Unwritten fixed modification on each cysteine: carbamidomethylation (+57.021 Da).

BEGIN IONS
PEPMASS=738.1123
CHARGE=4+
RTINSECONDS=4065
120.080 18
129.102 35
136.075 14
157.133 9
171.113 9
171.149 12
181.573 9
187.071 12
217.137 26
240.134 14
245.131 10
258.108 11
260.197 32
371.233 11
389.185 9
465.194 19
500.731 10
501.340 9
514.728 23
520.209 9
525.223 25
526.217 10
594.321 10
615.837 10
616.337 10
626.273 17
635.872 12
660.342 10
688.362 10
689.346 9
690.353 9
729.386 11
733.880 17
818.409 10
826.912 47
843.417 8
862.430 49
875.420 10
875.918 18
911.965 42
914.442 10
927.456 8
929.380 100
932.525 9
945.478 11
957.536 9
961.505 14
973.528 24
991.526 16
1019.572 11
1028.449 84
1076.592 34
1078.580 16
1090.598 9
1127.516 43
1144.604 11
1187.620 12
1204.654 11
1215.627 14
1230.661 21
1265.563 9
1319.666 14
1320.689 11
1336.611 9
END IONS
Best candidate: AHCGVTTSDVVVAGEFDQGSSSEKIQKL
How sure: confident
Modified residues: only the fixed ones
Precursor error: +0.5 ppm
Matched intensity: 60%
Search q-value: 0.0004
Taxon: Bos taurus
Order not shown by the fragments: A1-H2, C3-V5, T7-D9, G14-E15, S20-K24, I25-Q26, K27-L28
Peak annotations:
  120.080 immonium F
  171.113 int. VA
  187.071 int. GE
  258.108 int. AGE
  260.197 y2
  371.233 y3-NH3
  465.194 b9++
  501.340 y4
  514.728 b10++
  520.209 int. EFDQ
  525.223 b5
  594.321 y11-NH3++
  626.273 b6
  660.342 y12++
  733.880 y13++
  826.912 y15++
  862.430 y16++
  911.965 y17++
  914.442 y26+++
  929.380 b9
  961.505 y18++
  1019.572 y9
  1028.449 b10
  1076.592 y10
  1127.516 b11
  1187.620 y11-NH3
  1204.654 y11

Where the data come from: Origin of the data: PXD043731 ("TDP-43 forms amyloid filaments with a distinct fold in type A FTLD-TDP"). Sample source (organism): Homo sapiens. The digestion used chymotrypsin. How were the spectra acquired? On Orbitrap Eclipse, using HCD.